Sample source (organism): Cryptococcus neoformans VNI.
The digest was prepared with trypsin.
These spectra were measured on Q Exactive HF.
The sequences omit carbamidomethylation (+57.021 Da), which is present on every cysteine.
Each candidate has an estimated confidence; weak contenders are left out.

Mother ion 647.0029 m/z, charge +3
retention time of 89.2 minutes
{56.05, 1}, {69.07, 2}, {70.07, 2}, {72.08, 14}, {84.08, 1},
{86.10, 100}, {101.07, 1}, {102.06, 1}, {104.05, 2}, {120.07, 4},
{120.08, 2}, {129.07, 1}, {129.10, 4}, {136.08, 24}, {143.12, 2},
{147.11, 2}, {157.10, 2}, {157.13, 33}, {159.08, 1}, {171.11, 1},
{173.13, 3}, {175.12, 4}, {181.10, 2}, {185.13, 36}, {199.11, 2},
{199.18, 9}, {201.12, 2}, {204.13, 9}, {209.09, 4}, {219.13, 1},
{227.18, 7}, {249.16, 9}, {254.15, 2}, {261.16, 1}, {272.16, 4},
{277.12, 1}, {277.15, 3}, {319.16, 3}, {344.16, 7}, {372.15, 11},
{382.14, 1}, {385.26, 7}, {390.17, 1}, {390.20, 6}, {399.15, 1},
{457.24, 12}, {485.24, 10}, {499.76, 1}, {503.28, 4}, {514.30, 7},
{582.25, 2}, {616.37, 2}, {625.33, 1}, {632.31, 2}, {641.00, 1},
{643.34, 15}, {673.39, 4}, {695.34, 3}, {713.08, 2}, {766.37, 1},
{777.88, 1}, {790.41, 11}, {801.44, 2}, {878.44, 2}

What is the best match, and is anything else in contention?
IASLDEHIGMAGAGLLADGK, 99%

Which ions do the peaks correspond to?
86.10,Imm-L/I
185.13,b2
157.13,a2
199.18,int(LL-CO)
204.13,y2
227.18,int(LL)
390.20,y4
673.39,y7
272.16,b3
129.10,y1-H2O
503.28,y5
319.16,y3
173.13,int(SL-CO)
147.11,y1
616.37,y6
801.44,y9
254.15,b3-H2O
104.05,Imm-M
201.12,int(SL)
143.12,int(IG-CO)
766.37,b7
129.07,int(AG)
102.06,Imm-E
84.08,Imm-K-NH3
382.14,int(DEH)
641.00,p-H2O+++
101.07,int(AG-CO)
171.11,int(IG)
777.88,y16++
159.08,int(AS)

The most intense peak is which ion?
At m/z 86.10 the ion is Imm-L/I, which denotes the immonium ion of leucine or isoleucine.

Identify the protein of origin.
Proteasome subunit alpha type (CNAG_05269, J9VJA7), residues 67 to 86.

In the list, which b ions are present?
b2, b3 and b7.

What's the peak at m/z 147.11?
Peak m/z 147.11 -> y1: the last residue (K), charge 1+.